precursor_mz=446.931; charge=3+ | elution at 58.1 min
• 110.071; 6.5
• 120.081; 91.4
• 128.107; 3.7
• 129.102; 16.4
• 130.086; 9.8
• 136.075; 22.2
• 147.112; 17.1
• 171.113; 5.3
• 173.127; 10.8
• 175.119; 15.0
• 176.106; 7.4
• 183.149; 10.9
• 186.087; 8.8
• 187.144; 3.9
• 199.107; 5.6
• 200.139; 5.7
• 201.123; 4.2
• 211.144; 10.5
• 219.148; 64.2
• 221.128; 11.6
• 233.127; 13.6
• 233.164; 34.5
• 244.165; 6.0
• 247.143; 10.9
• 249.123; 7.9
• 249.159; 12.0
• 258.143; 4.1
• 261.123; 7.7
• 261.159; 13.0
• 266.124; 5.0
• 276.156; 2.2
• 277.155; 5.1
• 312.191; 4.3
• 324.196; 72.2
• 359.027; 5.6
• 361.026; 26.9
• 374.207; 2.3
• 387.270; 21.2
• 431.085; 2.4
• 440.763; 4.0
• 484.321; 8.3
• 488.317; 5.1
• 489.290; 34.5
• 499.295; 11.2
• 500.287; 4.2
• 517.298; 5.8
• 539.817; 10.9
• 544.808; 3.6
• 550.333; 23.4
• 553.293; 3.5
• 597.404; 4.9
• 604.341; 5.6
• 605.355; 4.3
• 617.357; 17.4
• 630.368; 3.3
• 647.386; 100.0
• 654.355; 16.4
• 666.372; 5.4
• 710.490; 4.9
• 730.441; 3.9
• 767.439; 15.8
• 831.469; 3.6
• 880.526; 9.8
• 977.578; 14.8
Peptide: IFTPLLHQIEK
ID confidence: 99%
PTMs: none; Elemental formula: C64H103N15O16; Monoisotopic mass: 1337.7707 Da; Cleavages seen: 8 of 10; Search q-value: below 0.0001; Precursor neutral mass: 1337.771 Da; Order not fixed by the main ion series: I1-F2, Q8-I9
Assignments: H immonium at 110.071 | F immonium at 120.081 | y1-H2O at 129.102 | y1-NH3 at 130.086 | y1 at 147.112 | a2 at 233.164 | y2-H2O at 258.143 | b2 at 261.159 | y2 at 276.156 | int. TPL at 312.191 | y7 2+ at 440.763 | y8 2+ at 489.290 | y4 at 517.298 | y9 2+ at 539.817 | y10-H2O 2+ at 604.341 | y5 at 654.355 | y6 at 767.439 | y7 at 880.526 | y8 at 977.578

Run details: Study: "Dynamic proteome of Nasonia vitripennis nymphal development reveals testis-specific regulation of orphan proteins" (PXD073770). The sample was obtained from Nasonia vitripennis. The proteins had been digested by trypsin. Instrument = Q Exactive HF.